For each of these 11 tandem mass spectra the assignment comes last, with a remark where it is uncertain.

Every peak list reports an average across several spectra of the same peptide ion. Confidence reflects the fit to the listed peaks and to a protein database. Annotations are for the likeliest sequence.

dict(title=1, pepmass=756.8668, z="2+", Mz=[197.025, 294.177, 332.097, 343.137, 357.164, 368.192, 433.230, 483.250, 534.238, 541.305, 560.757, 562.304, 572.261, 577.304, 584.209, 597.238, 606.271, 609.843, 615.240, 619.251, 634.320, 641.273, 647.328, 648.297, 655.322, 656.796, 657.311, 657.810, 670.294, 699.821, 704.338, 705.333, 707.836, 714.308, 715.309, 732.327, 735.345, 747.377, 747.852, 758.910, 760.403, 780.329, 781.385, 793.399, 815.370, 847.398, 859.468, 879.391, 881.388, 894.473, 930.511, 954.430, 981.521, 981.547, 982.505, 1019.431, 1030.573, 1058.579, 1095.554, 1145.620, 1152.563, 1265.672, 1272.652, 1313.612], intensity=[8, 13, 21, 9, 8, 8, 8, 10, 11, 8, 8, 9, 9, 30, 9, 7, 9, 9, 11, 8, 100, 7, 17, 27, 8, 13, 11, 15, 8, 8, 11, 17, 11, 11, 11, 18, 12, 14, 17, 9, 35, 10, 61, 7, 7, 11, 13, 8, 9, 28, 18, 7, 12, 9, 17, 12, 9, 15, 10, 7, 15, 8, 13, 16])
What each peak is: 577.304 (y5), 634.320 (y6 +G), 781.385 (y7 +F), 894.473 (y8 +L), 981.521 (y9 +S), 1095.554 (y10 +N), 1152.563 (y11 +G), 656.796 (y12(2+) +C[Carbamidomethyl]), 619.251 (b6), 732.327 (b7 +L), 879.391 (b8 +F), 648.297 (y12-NH3(2+)), 343.137 (b3-H2O), 714.308 (b7-H2O), 715.309 (b7-NH3), 704.338 (a7), 747.852 (parent-H2O(2+)), 332.097 (int(C[Carbamidomethyl]GN))
ID: VTC[Carbamidomethyl]GNSLFGPGFTR
Posterior probability: 99%
Modified residues: carbamidomethylation on C3; Share of listed intensity explained: 45%; Backbone bonds with an ion: 8 of 13

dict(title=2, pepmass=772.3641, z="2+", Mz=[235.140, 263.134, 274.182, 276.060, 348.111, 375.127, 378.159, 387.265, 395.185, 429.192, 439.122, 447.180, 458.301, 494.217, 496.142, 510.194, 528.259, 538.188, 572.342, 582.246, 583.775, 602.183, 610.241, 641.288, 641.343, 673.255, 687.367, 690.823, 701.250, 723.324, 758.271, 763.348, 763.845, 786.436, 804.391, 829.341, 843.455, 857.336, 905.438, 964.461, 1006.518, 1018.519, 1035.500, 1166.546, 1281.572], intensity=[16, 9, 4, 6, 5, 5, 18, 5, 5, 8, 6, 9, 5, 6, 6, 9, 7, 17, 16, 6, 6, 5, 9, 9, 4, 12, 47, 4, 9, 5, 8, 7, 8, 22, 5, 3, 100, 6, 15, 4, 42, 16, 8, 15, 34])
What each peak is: 274.182 (y2 +VR), 387.265 (y3 +L), 458.301 (y4 +A), 572.342 (y5 +N), 687.367 (y6 +D), 786.436 (y7 +V), 843.455 (y8 +G), 1006.518 (y9 +Y), 1166.546 (y10 +C[Carbamidomethyl]), 583.775 (y10(2+)), 1281.572 (y11 +D), 641.288 (y11(2+)), 690.823 (y12(2+) +V), 263.134 (b2 +YV), 378.159 (b3 +D), 538.188 (b4 +C[Carbamidomethyl]), 701.250 (b5 +Y), 758.271 (b6 +G), 857.336 (b7 +V), 235.140 (a2), 510.194 (a4), 673.255 (a5), 829.341 (a7), 763.348 (parent-H2O(2+)), 763.845 (parent-NH3(2+)), 276.060 (int(DC[Carbamidomethyl])), 375.127 (int(VDC[Carbamidomethyl])), 439.122 (int(DC[Carbamidomethyl]Y)), 496.142 (int(DC[Carbamidomethyl]YG))
ID: YVDC[Carbamidomethyl]YGVDNALVR
Posterior probability: 99%
Modified residues: carbamidomethylation on C4; Share of listed intensity explained: 80%; Backbone bonds with an ion: 11 of 12

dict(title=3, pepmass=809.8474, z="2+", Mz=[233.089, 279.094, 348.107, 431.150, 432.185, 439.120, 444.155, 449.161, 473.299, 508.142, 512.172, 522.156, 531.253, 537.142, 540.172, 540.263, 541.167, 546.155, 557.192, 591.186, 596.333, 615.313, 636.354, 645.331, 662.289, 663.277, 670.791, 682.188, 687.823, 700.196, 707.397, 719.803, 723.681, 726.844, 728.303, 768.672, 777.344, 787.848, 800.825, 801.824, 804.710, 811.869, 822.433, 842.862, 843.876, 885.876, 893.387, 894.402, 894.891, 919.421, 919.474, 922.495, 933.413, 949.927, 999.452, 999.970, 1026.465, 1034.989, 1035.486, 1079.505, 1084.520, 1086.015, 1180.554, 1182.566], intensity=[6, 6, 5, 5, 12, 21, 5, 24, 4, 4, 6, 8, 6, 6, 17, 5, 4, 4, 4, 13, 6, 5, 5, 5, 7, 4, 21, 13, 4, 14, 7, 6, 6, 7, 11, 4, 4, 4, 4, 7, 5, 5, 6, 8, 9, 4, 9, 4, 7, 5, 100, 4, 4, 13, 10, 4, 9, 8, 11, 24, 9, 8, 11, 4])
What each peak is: 473.299 (y4), 636.354 (y5 +Y), 707.397 (y6 +A), 822.433 (y7 +D), 919.474 (y8 +P), 1079.505 (y9 +C[Carbamidomethyl]), 540.263 (y9(2+)), 1180.554 (y10 +T), 670.791 (y11(2+) +C[Carbamidomethyl]), 728.303 (y12(2+) +D), 279.094 (b2 +YD), 439.120 (b3 +C[Carbamidomethyl]), 540.172 (b4 +T), 700.196 (b5 +C[Carbamidomethyl]), 531.253 (y9-H2O(2+)), 662.289 (y11-NH3(2+)), 719.803 (y12-NH3(2+)), 522.156 (b4-H2O), 682.188 (b5-H2O), 512.172 (a4), 800.825 (parent-H2O(2+)), 444.155 (int(C[Carbamidomethyl]PDA)), 537.142 (int(DC[Carbamidomethyl]TC[Carbamidomethyl])), 541.167 (b4 13C)
ID: YDC[Carbamidomethyl]TC[Carbamidomethyl]PDAYNIVK
Posterior probability: 99%
Modified residues: carbamidomethylation on C3 and carbamidomethylation on C5; Share of listed intensity explained: 54%; Backbone bonds with an ion: 9 of 12

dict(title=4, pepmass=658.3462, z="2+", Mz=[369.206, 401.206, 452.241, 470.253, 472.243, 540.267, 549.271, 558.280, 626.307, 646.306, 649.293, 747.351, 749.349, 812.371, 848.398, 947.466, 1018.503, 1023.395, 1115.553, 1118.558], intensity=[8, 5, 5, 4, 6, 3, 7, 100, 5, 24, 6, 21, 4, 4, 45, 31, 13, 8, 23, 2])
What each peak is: 401.206 (y3 +PER), 472.243 (y4 +A), 646.306 (y6 +SS), 747.351 (y7 +T), 848.398 (y8 +T), 947.466 (y9 +V), 1018.503 (y10 +A), 1115.553 (y11 +P), 558.280 (y11(2+)), 369.206 (b4), 549.271 (y11-H2O(2+)), 470.253 (int(PAVTT))
ID: TVPAVTTSSAPER
Posterior probability: 99%
Modified residues: none; Share of listed intensity explained: 89%; Backbone bonds with an ion: 8 of 12

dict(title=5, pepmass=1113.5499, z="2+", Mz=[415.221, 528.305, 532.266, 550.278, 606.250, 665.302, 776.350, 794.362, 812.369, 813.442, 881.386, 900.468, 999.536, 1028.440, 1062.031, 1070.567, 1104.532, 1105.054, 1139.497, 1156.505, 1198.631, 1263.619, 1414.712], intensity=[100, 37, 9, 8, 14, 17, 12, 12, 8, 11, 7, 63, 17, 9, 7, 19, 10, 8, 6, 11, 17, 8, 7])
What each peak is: 415.221 (y4), 528.305 (y5 +L), 813.442 (y8 +ADV), 900.468 (y9 +S), 999.536 (y10 +V), 1070.567 (y11 +A), 1198.631 (y13 +GA), 1414.712 (y15 +SE), 550.278 (b5), 665.302 (b6 +D), 812.369 (b7 +F), 1028.440 (b9 +SE), 1156.505 (b11 +GA), 532.266 (b5-H2O), 794.362 (b7-H2O), 881.386 (b8-H2O), 1104.532 (parent-H2O(2+))
ID: TVSVYDFSEGAAVSADVLPGNK
Posterior probability: 90%
Modified residues: none; Share of listed intensity explained: 87%; Backbone bonds with an ion: 10 of 21

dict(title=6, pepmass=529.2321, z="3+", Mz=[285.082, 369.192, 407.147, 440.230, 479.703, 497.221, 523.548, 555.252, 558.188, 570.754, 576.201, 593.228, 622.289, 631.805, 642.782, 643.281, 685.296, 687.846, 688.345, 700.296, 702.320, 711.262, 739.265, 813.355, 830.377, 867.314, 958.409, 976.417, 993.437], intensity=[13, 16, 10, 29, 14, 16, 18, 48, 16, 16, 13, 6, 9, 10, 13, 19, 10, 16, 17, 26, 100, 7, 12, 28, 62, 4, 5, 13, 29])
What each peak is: 369.192 (y3 +HGR), 440.230 (y4 +A), 555.252 (y5 +D), 702.320 (y6 +F), 830.377 (y7 +Q), 993.437 (y8 +Y), 497.221 (y8(2+)), 570.754 (y9(2+) +F), 642.782 (y11(2+) +GS), 700.296 (y12(2+) +D), 593.228 (b5), 685.296 (y6-NH3), 813.355 (y7-NH3), 976.417 (y8-NH3), 867.314 (b7-NH3), 523.548 (parent-NH3(3+)), 407.147 (int(DGSF)), 643.281 (y11(2+) 13C)
ID: WDGSFYQFDAHGR
Posterior probability: 99%
Modified residues: none; Share of listed intensity explained: 78%; Backbone bonds with an ion: 9 of 12

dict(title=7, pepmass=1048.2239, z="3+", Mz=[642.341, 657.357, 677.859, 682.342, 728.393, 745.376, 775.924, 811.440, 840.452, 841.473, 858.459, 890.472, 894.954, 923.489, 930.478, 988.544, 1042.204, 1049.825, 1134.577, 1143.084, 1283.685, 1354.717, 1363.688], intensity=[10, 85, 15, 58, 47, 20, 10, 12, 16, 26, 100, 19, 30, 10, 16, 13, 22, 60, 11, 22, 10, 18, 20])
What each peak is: 657.357 (y7), 728.393 (y8 +A), 841.473 (y9 +L), 988.544 (y10 +F), 1363.688 (y13 +PYD), 682.342 (y13(2+)), 894.954 (y18(2+)), 930.478 (y19(2+) +A), 1143.084 (y24(2+)), 745.376 (b8), 858.459 (b9 +I), 1283.685 (b14), 1354.717 (b15 +A), 1134.577 (y24-NH3(2+)), 840.452 (b9-H2O), 1042.204 (parent-H2O(3+))
ID: YTPVGGGLIPTGAVAPVAGTPYDFLAPAAVGSR
Posterior probability: 90%
Modified residues: none; Share of listed intensity explained: 79%; Backbone bonds with an ion: 9 of 32

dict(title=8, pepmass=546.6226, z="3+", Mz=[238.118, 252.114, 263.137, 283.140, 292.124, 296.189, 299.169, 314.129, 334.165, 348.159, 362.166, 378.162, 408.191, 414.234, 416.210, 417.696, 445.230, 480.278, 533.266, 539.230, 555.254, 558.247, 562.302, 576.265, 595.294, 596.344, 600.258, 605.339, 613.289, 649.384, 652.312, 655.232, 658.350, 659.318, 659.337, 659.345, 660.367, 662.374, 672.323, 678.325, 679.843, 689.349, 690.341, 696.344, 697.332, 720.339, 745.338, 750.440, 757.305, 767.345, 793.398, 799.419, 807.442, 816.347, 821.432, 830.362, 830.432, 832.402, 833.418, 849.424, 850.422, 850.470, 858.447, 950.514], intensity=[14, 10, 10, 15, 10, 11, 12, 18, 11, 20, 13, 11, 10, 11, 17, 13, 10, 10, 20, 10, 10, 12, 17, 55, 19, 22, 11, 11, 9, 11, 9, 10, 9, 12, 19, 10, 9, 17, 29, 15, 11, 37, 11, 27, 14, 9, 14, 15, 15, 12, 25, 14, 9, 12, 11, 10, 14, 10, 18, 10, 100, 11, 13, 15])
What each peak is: 595.294 (y5), 696.344 (y6 +T), 793.398 (y7 +P), 850.422 (y8 +G), 263.137 (b2 +VY), 576.265 (b5 +QGQ), 689.349 (b6 +L), 678.325 (y6-H2O), 832.402 (y8-H2O), 679.843 (y13-NH3(2+)), 558.247 (b5-H2O), 672.323 (b6-NH3), 299.169 (int(GQL)), 378.162 (int(TFE)), 690.341 (b6 13C)
ID: VYQGQLVGPTTFEAK
Posterior probability: 99%
Modified residues: none; Share of listed intensity explained: 38%; Backbone bonds with an ion: 7 of 14

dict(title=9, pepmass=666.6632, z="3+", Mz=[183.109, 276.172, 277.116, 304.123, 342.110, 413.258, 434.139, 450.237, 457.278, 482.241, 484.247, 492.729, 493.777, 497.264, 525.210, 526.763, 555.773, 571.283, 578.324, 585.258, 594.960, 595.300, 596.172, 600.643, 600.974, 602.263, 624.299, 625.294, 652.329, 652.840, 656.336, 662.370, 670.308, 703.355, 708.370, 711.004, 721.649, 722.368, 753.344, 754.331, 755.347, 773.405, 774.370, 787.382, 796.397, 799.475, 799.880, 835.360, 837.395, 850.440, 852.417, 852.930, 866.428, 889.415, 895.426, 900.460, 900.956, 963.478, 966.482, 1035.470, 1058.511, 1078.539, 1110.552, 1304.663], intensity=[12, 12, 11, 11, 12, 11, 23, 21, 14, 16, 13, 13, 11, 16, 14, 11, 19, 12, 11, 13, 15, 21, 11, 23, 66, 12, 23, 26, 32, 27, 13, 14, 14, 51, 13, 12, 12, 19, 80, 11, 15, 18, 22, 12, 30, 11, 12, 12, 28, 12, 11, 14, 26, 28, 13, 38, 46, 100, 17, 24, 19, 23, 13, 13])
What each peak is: 450.237 (y3 +FQR), 624.299 (y5 +SS), 753.344 (y6 +E), 866.428 (y7 +L), 963.478 (y8 +P), 482.241 (y8(2+)), 1110.552 (y9 +F), 555.773 (y9(2+)), 774.370 (b8), 1035.470 (b10 +NF), 183.109 (b2-H2O)
ID: VTGVVTC[Carbamidomethyl]GNFPLESSFQR
Posterior probability: 90%
Modified residues: carbamidomethylation on C7; Share of listed intensity explained: 27%; Backbone bonds with an ion: 7 of 17

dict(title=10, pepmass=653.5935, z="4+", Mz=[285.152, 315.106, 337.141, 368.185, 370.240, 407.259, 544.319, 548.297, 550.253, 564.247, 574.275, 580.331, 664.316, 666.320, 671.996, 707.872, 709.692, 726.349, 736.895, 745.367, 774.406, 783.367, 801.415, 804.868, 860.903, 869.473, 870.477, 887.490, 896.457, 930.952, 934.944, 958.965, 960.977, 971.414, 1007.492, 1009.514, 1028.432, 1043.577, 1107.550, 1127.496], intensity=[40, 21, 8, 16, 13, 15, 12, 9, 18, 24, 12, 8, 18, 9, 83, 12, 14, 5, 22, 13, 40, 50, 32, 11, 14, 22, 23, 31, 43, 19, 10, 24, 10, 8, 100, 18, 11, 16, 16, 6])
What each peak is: 407.259 (y3 +LFK), 544.319 (y4 +H), 774.406 (y6 +TE), 887.490 (y7 +I), 1043.577 (y9 +GV), 958.965 (y16(2+)), 1007.492 (y17(2+) +P), 671.996 (y17(3+)), 709.692 (y18(3+) +I), 1107.550 (y19(2+) +S), 285.152 (b3 +VGQ), 869.473 (y7-H2O), 580.331 (b6-H2O), 804.868 (b15-NH3(2+)), 960.977 (b18-H2O(2+)), 315.106 (int(PGC[Carbamidomethyl])), 664.316 (int(PGC[Carbamidomethyl]IVH)), 870.477 (y7-H2O 13C)
ID: VGQISIPGC[Carbamidomethyl]IVHC[Carbamidomethyl]FGVITEHLFK
Posterior probability: 90%
Modified residues: carbamidomethylation on C9 and carbamidomethylation on C13; Share of listed intensity explained: 58%; Backbone bonds with an ion: 10 of 22

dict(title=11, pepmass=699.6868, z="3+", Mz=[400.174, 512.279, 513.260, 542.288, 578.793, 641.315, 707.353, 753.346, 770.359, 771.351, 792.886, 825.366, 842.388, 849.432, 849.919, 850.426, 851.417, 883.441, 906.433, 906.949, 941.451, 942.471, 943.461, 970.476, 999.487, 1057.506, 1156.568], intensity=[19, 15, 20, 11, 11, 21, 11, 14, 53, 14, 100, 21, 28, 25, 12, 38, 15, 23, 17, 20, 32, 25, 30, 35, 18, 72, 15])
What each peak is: 512.279 (y4), 641.315 (y5 +E), 770.359 (y6 +E), 883.441 (y7 +I), 970.476 (y8 +S), 1057.506 (y9 +S), 1156.568 (y10 +V), 578.793 (y10(2+)), 707.353 (y13(2+) +SAV), 792.886 (y15(2+) +GN), 849.432 (y16(2+) +I), 906.949 (y17(2+) +N[Deamidated]), 942.471 (y18(2+) +A), 999.487 (y19(2+) +N), 400.174 (b4), 513.260 (b5 +I), 771.351 (b8 +GNS), 842.388 (b9 +A), 941.451 (b10 +V), 753.346 (b8-H2O), 825.366 (b9-NH3), 849.919 (y16(2+) 13C)
ID: VNAN[Deamidated]IGNSAVVSSIEEEVHK
Posterior probability: 70%
Lower-ranked matches: VN[Deamidated]ANIGNSAVVSSIEEEVHK 25%
These differ only in where the modification sits.

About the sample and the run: The analysed material came from Zea mays. The peptide ions were fragmented by CID.